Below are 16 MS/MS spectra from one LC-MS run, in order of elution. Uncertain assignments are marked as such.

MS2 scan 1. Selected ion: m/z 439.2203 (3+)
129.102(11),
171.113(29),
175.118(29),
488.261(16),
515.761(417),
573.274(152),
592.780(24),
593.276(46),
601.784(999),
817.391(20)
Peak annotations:
y1 +R	175.118
y4 +GQQ	488.261
y9	817.391
y11²⁺ +GR	515.761
y12²⁺ +D	573.274
y13²⁺ +G	601.784
b2 +IG	171.113
y13-H2O²⁺	592.780
y13-NH3²⁺	593.276
Sequence: IGDGRGGAGSGQQR [90%]
Modified residues: none | Formula: C50H86N22O20 | Calculated mass: 1314.6389 Da | Precursor error: +0.1 ppm | Species: Pseudomonas putida

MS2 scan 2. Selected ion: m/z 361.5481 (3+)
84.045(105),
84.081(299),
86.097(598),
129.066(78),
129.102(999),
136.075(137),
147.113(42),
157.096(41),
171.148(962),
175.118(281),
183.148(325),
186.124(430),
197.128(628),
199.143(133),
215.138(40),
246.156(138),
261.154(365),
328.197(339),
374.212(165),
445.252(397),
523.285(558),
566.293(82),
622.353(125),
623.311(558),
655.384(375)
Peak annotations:
y1 +R	175.118
y2 +A	246.156
y3 +Q	374.212
y4 +A	445.252
y6 +PI	655.384
y6²⁺	328.197
a2	215.138
E-H2O immonium	84.045
K-NH3 immonium	84.081
L/I immonium	86.097
Sequence: EIGKPIAQAR [99%]
Modified residues: none | Formula: C47H83N15O14 | Calculated mass: 1081.6244 Da | Precursor error: -1.8 ppm | Species: Pseudomonas putida

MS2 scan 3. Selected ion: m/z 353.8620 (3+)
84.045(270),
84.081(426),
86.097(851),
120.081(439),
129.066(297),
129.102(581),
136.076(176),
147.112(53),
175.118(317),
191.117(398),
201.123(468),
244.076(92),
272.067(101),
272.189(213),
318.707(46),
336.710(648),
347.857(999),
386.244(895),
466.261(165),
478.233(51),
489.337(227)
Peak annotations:
y1 +R	175.118
y4²⁺ +LVR	272.189
y5²⁺ +E	336.710
y6²⁺ +V	386.244
y7²⁺ +C(+57.02)	466.261
b2-NH3	272.067
precursor-H2O³⁺	347.857
E-H2O immonium	84.045
L/I immonium	86.097
Sequence: QC(+57.02)VELVRR [99%]
Modified residues: carbamidomethylation on C2 | Formula: C43H78N16O13S | Calculated mass: 1058.5655 Da | Precursor error: -1.3 ppm | Species: Pseudomonas putida

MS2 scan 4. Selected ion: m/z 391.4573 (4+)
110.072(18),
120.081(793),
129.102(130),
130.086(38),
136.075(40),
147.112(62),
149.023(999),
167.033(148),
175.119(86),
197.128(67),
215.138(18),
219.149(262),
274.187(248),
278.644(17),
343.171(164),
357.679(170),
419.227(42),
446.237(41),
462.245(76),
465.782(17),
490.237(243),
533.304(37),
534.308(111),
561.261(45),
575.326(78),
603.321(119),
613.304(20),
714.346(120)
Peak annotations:
y1 +K	147.112
y5	419.227
y6²⁺ +H	278.644
y7 +G	613.304
y8 +T	714.346
y8²⁺	357.679
b3 +RGE	343.171
b4 +F	490.237
b5 +L	603.321
y1-H2O	129.102
y1-NH3	130.086
a4	462.245
a5	575.326
H immonium	110.072
F immonium	120.081
Sequence: RGEFLFVTGHSGAGK [99%]
Modified residues: none | Formula: C70H107N21O20 | Calculated mass: 1561.8001 Da | Precursor error: -0.0 ppm | Species: Pseudomonas putida

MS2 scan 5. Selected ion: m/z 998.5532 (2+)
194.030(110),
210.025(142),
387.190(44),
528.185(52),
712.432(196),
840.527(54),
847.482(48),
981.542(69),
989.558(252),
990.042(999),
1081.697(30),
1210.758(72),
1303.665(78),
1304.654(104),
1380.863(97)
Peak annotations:
y6	712.432
y7 +K	840.527
y9 +LK	1081.697
y10 +E	1210.758
y12 +GI	1380.863
b5-NH3	528.185
precursor-H2O²⁺	989.558
precursor-NH3²⁺	990.042
Sequence: QQC(+57.02)GAAGIELKKPEVLVR [90%]
Modified residues: carbamidomethylation on C3 | Formula: C86H150N26O26S | Calculated mass: 1995.0935 Da | Precursor error: -0.8 ppm | Species: Pseudomonas putida

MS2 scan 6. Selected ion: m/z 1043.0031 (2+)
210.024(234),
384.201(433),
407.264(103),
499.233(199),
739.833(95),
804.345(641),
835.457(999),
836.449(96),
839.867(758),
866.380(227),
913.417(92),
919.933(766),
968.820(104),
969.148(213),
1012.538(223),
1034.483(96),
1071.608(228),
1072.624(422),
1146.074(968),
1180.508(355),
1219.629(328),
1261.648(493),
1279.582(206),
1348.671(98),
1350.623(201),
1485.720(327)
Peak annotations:
y3 +FIK	407.264
y11	1219.629
y12 +E	1348.671
y13 +H	1485.720
y16²⁺ +HDT	919.933
b3 +FVH	384.201
b4 +D	499.233
b7 +THE	866.380
b10 +AQD	1180.508
b11 +V	1279.582
b12 +A	1350.623
b13²⁺ +Q	739.833
b14²⁺ +E	804.345
b15²⁺ +A	839.867
b16²⁺ +F	913.417
precursor-NH3²⁺	1034.483
Sequence: FVHDTHEAQDVAQEAFIK [99%]
Modified residues: none | Formula: C93H137N25O30 | Calculated mass: 2083.9963 Da | Precursor error: -2.2 ppm | Species: Pseudomonas putida

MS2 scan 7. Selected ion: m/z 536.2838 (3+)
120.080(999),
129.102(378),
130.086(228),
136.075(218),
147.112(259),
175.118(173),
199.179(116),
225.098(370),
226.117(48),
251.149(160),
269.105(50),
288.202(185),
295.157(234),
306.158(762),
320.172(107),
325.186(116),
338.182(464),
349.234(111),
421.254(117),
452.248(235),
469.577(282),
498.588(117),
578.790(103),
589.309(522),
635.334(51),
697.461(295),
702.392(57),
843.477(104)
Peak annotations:
y1 +K	147.112
y4 +GTF	452.248
y5 +H	589.309
y5²⁺	295.157
y6 +I	702.392
y10²⁺	578.790
y11²⁺ +L	635.334
y12³⁺ +H	469.577
y13³⁺ +S	498.588
b3 +ISH	338.182
y1-H2O	129.102
y1-NH3	130.086
b3-H2O	320.172
SH internal	225.098
HL internal	251.149
F immonium	120.080
Y immonium	136.075
Sequence: ISHLGYSFIHGTFK [90%]
Modified residues: none | Formula: C77H111N19O19 | Calculated mass: 1605.8304 Da | Precursor error: -0.5 ppm | Species: Pseudomonas putida

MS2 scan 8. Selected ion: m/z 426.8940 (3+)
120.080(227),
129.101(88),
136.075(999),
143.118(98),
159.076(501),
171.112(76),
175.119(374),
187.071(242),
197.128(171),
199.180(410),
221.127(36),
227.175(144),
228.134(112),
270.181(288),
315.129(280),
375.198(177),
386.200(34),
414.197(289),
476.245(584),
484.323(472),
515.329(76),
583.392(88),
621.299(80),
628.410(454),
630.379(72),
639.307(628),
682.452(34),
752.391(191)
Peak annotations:
y1 +R	175.119
y3 +AE	375.198
y4 +T	476.245
y5 +Y	639.307
y6 +L	752.391
b2 +DA	187.071
b4 +AG	315.129
b5 +V	414.197
y5-H2O	621.299
a2	159.076
a5	386.200
IL-CO internal	199.180
IL internal	227.175
AGV internal	228.134
GVI internal	270.181
Y immonium	136.075
Sequence: DAAGVILYTAER [99%]
Modified residues: none | Formula: C56H91N15O19 | Calculated mass: 1277.6616 Da | Precursor error: -1.1 ppm | Species: Pseudomonas putida

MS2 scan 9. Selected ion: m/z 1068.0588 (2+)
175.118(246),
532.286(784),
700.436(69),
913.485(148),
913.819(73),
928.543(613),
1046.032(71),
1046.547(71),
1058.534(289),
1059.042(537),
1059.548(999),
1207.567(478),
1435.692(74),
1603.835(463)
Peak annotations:
y1 +R	175.118
y6	700.436
y8 +VE	928.543
y14	1603.835
b4	532.286
b10	1207.567
b12 +VE	1435.692
precursor-H2O²⁺	1059.042
precursor-NH3²⁺	1059.548
Sequence: RFLDENGFLDVETPILTR [60%]

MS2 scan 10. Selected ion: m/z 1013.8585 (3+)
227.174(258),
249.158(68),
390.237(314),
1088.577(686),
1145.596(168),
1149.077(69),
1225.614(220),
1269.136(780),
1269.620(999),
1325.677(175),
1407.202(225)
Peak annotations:
y19²⁺	1088.577
y20²⁺ +N	1145.596
y21²⁺ +C(+57.02)	1225.614
y22²⁺ +S	1269.136
y23²⁺ +I	1325.677
y24²⁺ +Y	1407.202
b2 +IL	227.174
b3 +Y	390.237
Sequence: ILYISC(+57.02)NPETLAANIAQLQDTHRIER [60%]

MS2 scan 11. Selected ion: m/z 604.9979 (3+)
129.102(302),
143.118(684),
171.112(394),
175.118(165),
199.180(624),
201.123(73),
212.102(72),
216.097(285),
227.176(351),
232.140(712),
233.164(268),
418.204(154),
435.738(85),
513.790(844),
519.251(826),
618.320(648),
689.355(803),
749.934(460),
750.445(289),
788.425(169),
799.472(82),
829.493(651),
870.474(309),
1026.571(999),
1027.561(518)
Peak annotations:
y1 +R	175.118
y2 +G	232.140
y4 +AD	418.204
y5 +T	519.251
y6 +V	618.320
y7 +A	689.355
y8 +V	788.425
b2 +AV	171.112
a2	143.118
IS internal	201.123
Sequence: AVGGAGLVISEAVAVTADGR [90%]
Modified residues: none | Formula: C77H133N23O27 | Calculated mass: 1811.9741 Da | Precursor error: -1.2 ppm | Species: Pseudomonas putida

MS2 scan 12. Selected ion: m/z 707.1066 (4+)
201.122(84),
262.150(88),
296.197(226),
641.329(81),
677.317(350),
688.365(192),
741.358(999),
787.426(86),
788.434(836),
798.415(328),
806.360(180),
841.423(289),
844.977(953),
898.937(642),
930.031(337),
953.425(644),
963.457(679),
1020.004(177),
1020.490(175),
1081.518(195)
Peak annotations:
y2 +SR	262.150
y6	677.317
y7 +E	806.360
y8 +F	953.425
y9 +K	1081.518
y11²⁺ +SL	641.329
y13²⁺ +AE	741.358
y15²⁺ +SL	841.423
y16²⁺ +D	898.937
y17²⁺ +E	963.457
y18²⁺ +L	1020.004
b2 +VT	201.122
b8	787.426
b3-H2O	296.197
Sequence: VTLVSDTALEDSLAESLKFEGQTESR [90%]
Modified residues: none | Formula: C120H197N31O47 | Calculated mass: 2824.3978 Da | Precursor error: -0.2 ppm | Species: Pseudomonas putida

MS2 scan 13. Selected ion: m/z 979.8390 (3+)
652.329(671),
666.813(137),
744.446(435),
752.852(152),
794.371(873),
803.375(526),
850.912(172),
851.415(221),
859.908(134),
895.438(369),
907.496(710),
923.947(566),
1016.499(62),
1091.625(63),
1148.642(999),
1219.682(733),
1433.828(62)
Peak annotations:
y7	744.446
y8 +Y	907.496
y10 +LA	1091.625
y11 +G	1148.642
y12 +A	1219.682
y14 +TL	1433.828
b5	652.329
b11²⁺	666.813
b13²⁺ +TA	752.852
b14²⁺ +T	803.375
b15²⁺ +L	859.908
b16²⁺ +A	895.438
b17²⁺ +G	923.947
b14-H2O²⁺	794.371
b15-H2O²⁺	850.912
b15-NH3²⁺	851.415
Sequence: RNPFHPFSSFDTATLAGLAYGQTVLAR [90%]
Modified residues: none | Formula: C134H201N37O38 | Calculated mass: 2936.4933 Da | Precursor error: +0.6 ppm | Species: Pseudomonas putida

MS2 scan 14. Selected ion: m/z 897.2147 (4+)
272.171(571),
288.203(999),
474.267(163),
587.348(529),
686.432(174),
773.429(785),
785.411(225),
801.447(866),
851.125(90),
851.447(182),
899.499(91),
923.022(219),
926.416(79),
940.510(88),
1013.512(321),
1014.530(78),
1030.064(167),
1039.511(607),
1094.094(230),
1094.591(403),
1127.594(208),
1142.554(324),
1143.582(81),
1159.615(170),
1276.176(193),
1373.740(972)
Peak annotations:
y2 +IR	288.203
y4 +AD	474.267
y5 +I	587.348
y6 +V	686.432
y7 +D	801.447
y13	1373.740
y17²⁺	923.022
y19²⁺ +DV	1030.064
y21²⁺ +GA	1094.094
b7	785.411
b9 +LD	1013.512
b10 +E	1142.554
y21²⁺ isotope	1094.591
Sequence: EAVRESLLDEQEGADVLMVKPAGAYLDVIADIR [90%]
Modified residues: none | Formula: C156H257N41O53S | Calculated mass: 3584.8396 Da | Precursor error: -2.8 ppm | Species: Pseudomonas putida

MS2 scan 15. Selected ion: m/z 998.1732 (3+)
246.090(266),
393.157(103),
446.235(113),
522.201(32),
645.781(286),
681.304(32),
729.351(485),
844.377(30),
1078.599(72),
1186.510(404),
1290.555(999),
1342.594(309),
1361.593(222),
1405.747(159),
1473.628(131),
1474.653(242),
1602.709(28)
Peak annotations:
y4	446.235
y7 +PAD	729.351
y8 +D	844.377
y12	1290.555
y12²⁺	645.781
y13 +A	1361.593
y13²⁺	681.304
b10	1078.599
b14	1405.747
Sequence: LAGSYVNFLIVNGGIIAPSFDDPADAEAR [90%]
Modified residues: none | Formula: C135H206N34O43 | Calculated mass: 2991.4978 Da | Precursor error: -0.0 ppm | Species: Pseudomonas putida

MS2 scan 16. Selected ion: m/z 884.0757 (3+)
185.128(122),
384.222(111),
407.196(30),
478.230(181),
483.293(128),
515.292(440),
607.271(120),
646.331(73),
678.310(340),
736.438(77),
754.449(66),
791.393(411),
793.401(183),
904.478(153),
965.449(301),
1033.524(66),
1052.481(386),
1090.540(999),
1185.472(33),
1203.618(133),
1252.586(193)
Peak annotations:
y5	515.292
y6 +M	646.331
y7 +F	793.401
y9 +GD	965.449
y10 +S	1052.481
y12 +SL	1252.586
Sequence: M(+15.99)SIFFNEGDELVSLSGDFMPGVSR [90%]
Modified residues: oxidation on M1 | Formula: C116H176N28O39S2 | Calculated mass: 2649.2091 Da | Precursor error: -1.4 ppm | Species: Pseudomonas putida

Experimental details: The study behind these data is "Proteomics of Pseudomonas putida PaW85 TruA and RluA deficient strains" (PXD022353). Sample source (organism): Pseudomonas putida KT2440. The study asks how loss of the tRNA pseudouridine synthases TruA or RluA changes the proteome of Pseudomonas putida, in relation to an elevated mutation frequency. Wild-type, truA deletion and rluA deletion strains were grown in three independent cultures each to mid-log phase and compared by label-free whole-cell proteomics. Recorded for this sample: strain: PaW85 (KT2440 isogenic); material: whole cells; genotype: rluA deletion; medium: M9 glucose + casamino acids; time: mid-log phase. Enzyme used for proteolysis: trypsin. Source instrument: LTQ Orbitrap XL.